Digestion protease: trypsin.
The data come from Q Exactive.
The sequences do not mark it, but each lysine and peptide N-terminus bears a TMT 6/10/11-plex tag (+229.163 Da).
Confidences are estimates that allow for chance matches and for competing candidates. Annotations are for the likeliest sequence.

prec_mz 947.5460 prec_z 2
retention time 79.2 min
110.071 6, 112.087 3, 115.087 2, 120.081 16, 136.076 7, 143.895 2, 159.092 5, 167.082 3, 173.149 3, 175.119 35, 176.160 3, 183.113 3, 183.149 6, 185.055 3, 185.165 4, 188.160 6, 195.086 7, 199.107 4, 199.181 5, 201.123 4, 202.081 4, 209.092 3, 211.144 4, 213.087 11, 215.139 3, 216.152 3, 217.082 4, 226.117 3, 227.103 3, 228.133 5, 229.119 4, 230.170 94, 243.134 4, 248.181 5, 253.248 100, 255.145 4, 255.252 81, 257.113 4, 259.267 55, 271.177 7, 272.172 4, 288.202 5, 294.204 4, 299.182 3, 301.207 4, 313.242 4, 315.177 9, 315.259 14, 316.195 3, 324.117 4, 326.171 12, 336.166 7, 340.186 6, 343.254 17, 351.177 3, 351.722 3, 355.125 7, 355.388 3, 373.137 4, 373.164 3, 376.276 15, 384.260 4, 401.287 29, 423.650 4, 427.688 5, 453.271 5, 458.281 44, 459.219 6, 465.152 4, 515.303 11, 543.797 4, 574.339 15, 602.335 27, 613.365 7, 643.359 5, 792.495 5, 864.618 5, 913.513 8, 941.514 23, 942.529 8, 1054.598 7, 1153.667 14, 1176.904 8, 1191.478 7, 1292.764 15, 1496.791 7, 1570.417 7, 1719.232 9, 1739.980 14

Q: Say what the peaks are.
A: 112.087 immonium R-NH3 | 175.119 y1 | 230.170 intact tag | 271.177 y2-NH3 | 288.202 y2 | 315.259 a1 | 326.171 internal PDI | 340.186 internal PIE | 343.254 b1 | 384.260 y3-NH3 | 401.287 y3 | 453.271 internal PIEL | 458.281 b2 | 515.303 b3 | 574.339 a4 | 602.335 b4 | 613.365 y5 | 913.513 a7 | 941.514 b7 | 1054.598 b8 | 1153.667 b9 | 1292.764 y11

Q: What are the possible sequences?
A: IN[+0.9840]GSPIELVQPDILR (0.99)

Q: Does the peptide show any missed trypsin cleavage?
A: None.

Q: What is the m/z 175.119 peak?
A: m/z 175.119: y1, the last residue (R), charge 1+.

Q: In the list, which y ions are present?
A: y1, y2, y3, y5 and y11.